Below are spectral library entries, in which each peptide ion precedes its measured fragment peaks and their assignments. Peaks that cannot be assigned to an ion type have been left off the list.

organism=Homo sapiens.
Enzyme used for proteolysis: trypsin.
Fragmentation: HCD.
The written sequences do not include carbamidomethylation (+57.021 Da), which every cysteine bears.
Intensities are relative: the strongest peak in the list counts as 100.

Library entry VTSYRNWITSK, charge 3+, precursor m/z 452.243
129.10 | 97 "y1-H2O"
130.09 | 42 "y1-NH3"
147.11 | 58 "y1"
173.13 | 77 "a2"
201.12 | 36 "b2"
216.14 | 34 "y2-H2O"
234.15 | 95 "y2"
335.19 | 94 "y3"
407.21 | 14 "int SYR"
448.28 | 13 "y4"
521.25 | 15 "int SYRN"
534.29 | 14 "y8^2+"
568.80 | 13 "y9-H2O^2+"
577.80 | 100 "y9^2+"
619.32 | 16 "y10-H2O^2+"
628.33 | 90 "y10^2+"
Match probability: 0.99